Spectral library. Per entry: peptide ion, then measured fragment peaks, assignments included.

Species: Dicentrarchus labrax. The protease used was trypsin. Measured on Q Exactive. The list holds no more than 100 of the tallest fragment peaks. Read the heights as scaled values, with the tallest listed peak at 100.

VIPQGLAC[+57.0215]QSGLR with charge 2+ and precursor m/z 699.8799
101.071, 18 Q immonium
106.943, 10
110.072, 69
110.682, 11
112.087, 12 R-17 immonium
115.087, 31
120.081, 49
123.534, 10
129.066, 11
129.102, 51
130.086, 31
133.043, 12 C(cam) immonium
135.611, 9
136.076, 29
143.697, 12
144.529, 10
147.113, 29
157.134, 37
163.065, 12
166.061, 11
167.093, 12
173.128, 31
174.175, 10
175.119, 16 y1
185.128, 16
185.165, 49 a2
195.087, 11
198.124, 14
201.123, 24
221.103, 10
226.118, 63
239.113, 37
244.165, 22
257.160, 12
258.145, 20 int(SGL)
279.080, 15
283.140, 33 int(PQG)
339.202, 14 int(IPQ)
343.340, 11
368.229, 17
396.224, 15 int(IPQG)
424.290, 14
432.254, 22 y4
442.733, 15
502.252, 12
536.271, 15 y10-18^2
550.767, 16
560.315, 15 y5
576.285, 13
585.289, 13 y11-17^2
593.804, 89 y11^2
720.346, 36 y6
743.422, 17
754.290, 12
791.380, 56 y7
887.479, 18
904.461, 16 y8
959.499, 16
961.486, 100 y9
994.614, 12
1011.087, 12
1150.540, 13
1186.593, 45 y11
1199.402, 12
1380.654, 13
Probability correct: 99%

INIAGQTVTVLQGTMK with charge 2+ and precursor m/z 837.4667
120.081, 5
129.102, 6 y1-18
130.086, 4 y1-17
131.118, 5
136.076, 8
138.066, 2
147.113, 8 y1
155.118, 2
157.134, 2 int(IA-28)
173.129, 2 int(TV-28)
175.119, 2
178.134, 3
183.113, 8 int(TV-18)
183.149, 3
185.129, 3 int(IA)
186.087, 2 int(GQ)
197.129, 2
200.139, 13 a2
201.124, 3 int(TV)
211.108, 9 b2-17
211.144, 2
212.103, 3
214.155, 2
218.150, 2
223.155, 16
225.123, 4
228.134, 100 b2
229.119, 2
242.150, 16
251.150, 6
254.150, 2
257.124, 4 int(AGQ)
269.125, 3 int(GQT-18)
278.154, 4 y2
282.145, 2
282.182, 2
284.161, 2
286.140, 2
287.135, 2 int(GQT)
296.197, 6
299.171, 9 int(NIA)
311.171, 2
313.224, 3 a3
322.212, 2
324.192, 2 b3-17
325.187, 2
327.167, 2
334.140, 2
340.162, 3
341.218, 24 b3
355.234, 2
356.193, 4 int(NIAG)
357.250, 7
367.234, 3
368.193, 2
370.208, 2 int(IAGQ)
379.201, 3 y3
383.229, 2
395.229, 2 b4-17
412.255, 3 b4
418.211, 3 y4-18
424.256, 3
430.302, 2
436.222, 12 y4
439.230, 3
441.282, 2 a5
469.277, 2 b5
484.250, 3
542.211, 2
546.267, 3 y5-18
547.251, 4 y5-17
564.280, 11 y5
568.311, 2
580.309, 2 b6-17
597.336, 3 b6
644.329, 2
677.365, 22 y6
681.432, 2
682.432, 2
689.278, 1
752.430, 2
776.433, 9 y7
847.411, 2
859.473, 2 y8-18
877.481, 26 y8
976.549, 14 y9
985.478, 2
1059.592, 2 y10-18
1077.596, 21 y10
1118.573, 5
1188.638, 3 y11-17
1205.655, 4 y11
1244.660, 4 y12-18
1262.678, 24 y12
1316.698, 3 y13-17
1320.630, 2
1333.717, 16 y13
1433.721, 4
1446.800, 3 y14
1571.812, 2
Probability correct: 99%

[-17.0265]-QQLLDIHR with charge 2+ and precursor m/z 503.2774
70.066, 3
72.082, 1
84.045, 13 a1
86.097, 100 L/I immonium
102.055, 2
110.072, 8 H immonium
112.087, 2 R-17 immonium
116.071, 1
120.081, 4
129.066, 12
129.102, 1
130.065, 1
157.134, 2
158.093, 2 y1-17
171.076, 1
175.119, 28 y1
185.128, 1
189.087, 1
195.077, 4
199.071, 2
199.180, 7 int(LL-28)
201.123, 2 int(LD-28)
212.103, 8 a2
213.135, 2
217.082, 1
223.071, 2 b2-17
227.175, 3 int(LL)
229.119, 2 int(LD)
240.098, 39 b2
251.150, 1 int(IH)
252.145, 2
266.150, 1
269.107, 2
294.145, 1
294.167, 2 y2-18
295.151, 4 y2-17
308.160, 3
312.156, 5
312.178, 20 y2
325.187, 15 a3
327.190, 7 y5^2
342.202, 7 int(LLD)
353.182, 31 b3
366.177, 2 int(DIH)
375.198, 3
383.193, 2
383.732, 3 y6^2
384.195, 2
408.235, 2 y3-17
421.244, 1
425.262, 31 y3
438.271, 1 a4
439.252, 1 y7-17^2
466.267, 2 b4
488.283, 5
489.286, 7
494.768, 1 p-17^2
522.279, 1 y4-18
523.262, 3 y4-17
540.289, 50 y4
581.292, 2 b5
601.367, 2
602.369, 4
603.371, 4
653.373, 24 y5
663.356, 1
672.403, 1
673.403, 2
674.408, 5
766.457, 7 y6
787.488, 1
Probability correct: 99%

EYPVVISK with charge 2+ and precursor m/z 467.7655
69.071, 3
70.029, 3
70.066, 91 P immonium
70.836, 3
72.081, 53 V immonium
74.061, 14
80.986, 3
84.045, 14 E-18 immonium
84.081, 41 K-17 immonium
86.097, 100 L/I immonium
87.056, 5
88.040, 4
88.539, 3
92.486, 4
98.103, 2
101.071, 7
102.055, 11 a1
104.053, 8
110.072, 16
110.681, 3
120.081, 64
129.066, 3
129.102, 51 y1-18
130.065, 2
130.086, 16 y1-17
131.081, 8
133.043, 6
136.076, 61 Y immonium
141.102, 13
147.113, 28 y1
153.066, 4
157.133, 3
159.076, 11
159.092, 6
161.092, 4
165.102, 9
169.097, 7
169.133, 26 int(PV-28)
171.149, 3
173.128, 11 int(IS-28)
175.087, 3
175.119, 13
183.113, 6 int(IS-18)
185.165, 7 int(VI-28)
187.108, 4
187.144, 3
191.118, 3
197.128, 30 int(PV)
201.123, 8 int(IS)
202.086, 4
207.113, 3
213.159, 5 int(VI)
215.139, 3 y4-17^2
216.097, 3
216.134, 4 y2-18
220.097, 5
226.118, 6
229.118, 3
234.145, 28 y2
238.571, 3
244.129, 5
246.126, 3
247.108, 48
261.155, 8
265.118, 61 a2
275.102, 5 b2-18
283.143, 2
292.053, 2
293.112, 4 b2
296.106, 5
296.196, 35 int(PVV)
321.713, 45 y6^2
347.229, 20 y3
352.169, 7
352.196, 3
372.155, 6 b3-18
381.287, 3
400.725, 4
409.280, 6 int(PVVI)
432.723, 7
443.229, 3
446.297, 28 y4
486.761, 3
519.269, 4
545.366, 18 y5
549.316, 4
557.340, 3
561.312, 3
574.167, 3
603.039, 3
604.353, 4
612.499, 3
642.418, 30 y6
643.473, 3
643.534, 3
703.386, 7
735.770, 3
778.249, 3
809.705, 3
867.574, 3
Probability correct: 99%